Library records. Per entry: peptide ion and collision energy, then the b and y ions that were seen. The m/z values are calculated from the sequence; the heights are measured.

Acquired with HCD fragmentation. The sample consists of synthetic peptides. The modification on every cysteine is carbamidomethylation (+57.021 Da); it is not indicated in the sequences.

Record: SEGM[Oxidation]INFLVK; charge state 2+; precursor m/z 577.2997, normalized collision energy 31
147.1128 420 y1+
217.0819 639 b2+
246.1812 300 y2+
274.1034 320 b3+
359.2653 160 y3+
421.1388 150 b4+
440.7517 40 y7++
469.2624 60 y8++
506.3337 190 y4+
534.2228 30 b5+
620.3766 549 y5+
733.4607 659 y6+
795.3342 40 b7+
880.4961 100 y7+
908.4182 10 b8+
937.5176 999 y8+
1066.5602 20 y9+

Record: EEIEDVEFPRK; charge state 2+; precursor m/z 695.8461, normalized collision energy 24
147.1128 68 y1+
259.0925 726 b2+
372.1765 272 b3+
400.2667 545 y3+
445.7402 68 y7++
501.2191 114 b4+
510.2614 204 y8++
547.3351 659 y4+
566.8035 999 y9++
616.2460 204 b5+
631.3248 227 y10++
676.3777 840 y5+
715.3145 159 b6+
775.4461 477 y6+
844.3571 159 b7+
890.4730 772 y7+
991.4255 91 b8+
1019.5156 795 y8+
1132.5997 340 y9+
1244.5793 45 b10+

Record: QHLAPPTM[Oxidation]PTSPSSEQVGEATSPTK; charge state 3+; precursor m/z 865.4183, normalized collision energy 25
266.1248 80 b2+
345.2133 180 y3+
373.2032 10 b7++
379.2088 90 b3+
432.2453 270 y4+
446.7209 80 b8++
450.2459 400 b4+
495.2473 20 b9++
509.2642 10 y10++
533.2930 80 y5+
545.7711 120 b10++
547.2987 20 b5+
589.2872 130 b11++
604.3301 160 y6+
637.8135 10 b12++
681.3295 40 b13++
709.3439 789 y14++
724.8456 10 b14++
733.3727 60 y7+
745.3992 100 b7+
752.8599 260 y15++
789.3669 80 b15++
790.3941 709 y8+
851.9102 999 y17++
853.3961 390 b16++
889.4625 280 y9+
892.4346 709 b8+
902.9304 220 b17++
925.4279 80 y18++
931.4411 40 b18++
995.9624 80 b19++
1017.5211 150 y10+
1024.4780 10 y20++
1031.4810 20 b20++
1073.0044 450 y21++
1082.0048 40 b21++
1090.5350 70 b10+
1108.5229 30 y22++
1125.5208 30 b22++
1146.5637 110 y11+
1177.5670 170 b11+
1233.5957 100 y12+
1320.6278 80 y13+
1417.6805 709 y14+
1504.7125 210 y15+
1605.7603 20 y16+
1702.8130 140 y17+

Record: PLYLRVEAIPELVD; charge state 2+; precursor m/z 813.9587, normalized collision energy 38
134.0448 10 y1+
211.1441 150 b2+
233.1132 190 y2+
346.1973 50 y3+
374.2074 60 b3+
436.2554 60 b7++
471.7740 280 b8++
487.2915 20 b4+
528.3160 50 b9++
572.2926 140 y5+
576.8424 80 b10++
627.3586 30 y11++
641.3637 10 b11++
643.3926 100 b5+
742.4610 20 b6+
871.5036 330 b7+
942.5407 829 b8+
1055.6248 999 b9+
1253.7100 240 y11+
1281.7201 589 b11+
1394.8042 70 b12+
1416.7733 30 y12+

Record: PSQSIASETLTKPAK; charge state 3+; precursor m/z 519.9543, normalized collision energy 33
147.1128 270 y1+
185.0921 280 b2+
218.1499 110 y2+
272.6763 60 y5++
313.1506 270 b3+
315.2027 999 y3+
329.2183 120 y6++
379.7422 250 y7++
400.1827 310 b4+
443.2976 260 y4+
444.2635 60 y8++
487.7795 190 y9++
513.2667 230 b5+
523.2980 230 y10++
544.3453 789 y5+
579.8401 80 y11++
584.3038 240 b6+
623.3561 210 y12++
657.4294 480 y6+
671.3359 80 b7+
687.3854 100 y13++
706.3750 20 b14++
730.9014 320 y14++
758.4771 529 y7+
800.3785 100 b8+
887.5197 140 y8+
901.4261 70 b9+
974.5517 270 y9+
1045.5887 250 y10+
1158.6729 50 y11+
1245.7048 90 y12+

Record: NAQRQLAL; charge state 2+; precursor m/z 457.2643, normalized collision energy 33
132.1019 619 y1+
186.0873 180 b2+
203.1390 450 y2+
235.6271 40 b4++
299.6564 370 b5++
314.1459 50 b3+
356.1985 110 b6++
470.2470 250 b4+
598.3056 999 b5+
600.3828 270 y5+
711.3896 719 b6+
728.4413 639 y6+
782.4268 460 b7+
799.4785 150 y7+

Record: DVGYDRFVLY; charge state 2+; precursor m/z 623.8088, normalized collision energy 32
182.0812 390 y1+
215.1026 220 b2+
272.1241 70 b3+
295.1652 250 y2+
697.4032 60 y5+
706.3155 70 b6+
812.4301 180 y6+
853.3839 230 b7+
952.4523 619 b8+
975.4935 100 y7+
1032.5149 999 y8+
1065.5364 290 b9+

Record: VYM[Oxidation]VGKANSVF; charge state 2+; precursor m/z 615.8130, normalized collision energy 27
166.0863 799 y1+
263.1390 579 b2+
265.1547 270 y2+
352.1867 30 y3+
383.2018 20 b7++
410.1744 999 b3+
440.2233 100 b8++
466.2296 70 y4+
483.7393 420 b9++
484.7471 190 y9++
509.2428 200 b4+
533.2735 160 b10++
537.2667 20 y5+
566.2788 370 y10++
665.3617 80 y6+
694.3593 50 b6+
722.3832 919 y7+
765.3964 80 b7+
821.4516 879 y8+
879.4393 140 b8+
966.4713 669 b9+
968.4870 859 y9+
1065.5398 190 b10+
1131.5503 80 y10+

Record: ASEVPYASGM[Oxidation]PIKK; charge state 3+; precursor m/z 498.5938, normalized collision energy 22
159.0764 140 b2+
288.1190 110 b3+
387.1874 60 b4+
485.3446 10 y4+
505.7706 20 y9++
554.2970 999 y10++
603.8312 260 y11++
668.3525 460 y12++
689.4014 10 y6+
711.8685 240 y13++
776.4335 30 y7+
847.4706 30 y8+
1107.5867 20 y10+

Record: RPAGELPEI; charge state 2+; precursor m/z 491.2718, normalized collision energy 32
132.1019 180 y1+
254.1611 20 b2+
261.1445 30 y2+
312.6768 20 b6++
358.1973 280 y3+
361.2032 60 b7++
382.2197 10 b4+
471.2813 10 y4+
511.2623 509 b5+
624.3464 999 b6+
850.4418 400 b8+

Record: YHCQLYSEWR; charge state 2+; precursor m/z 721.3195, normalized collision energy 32
175.1190 70 y1+
301.1295 729 b2+
361.1983 220 y2+
461.1602 150 b3+
490.2408 20 y3+
577.2729 110 y4+
589.2188 40 b4+
639.7878 350 y9++
702.3028 60 b5+
740.3362 190 y5+
853.4203 160 y6+
865.3661 20 b6+
981.4789 290 y7+
1141.5095 999 y8+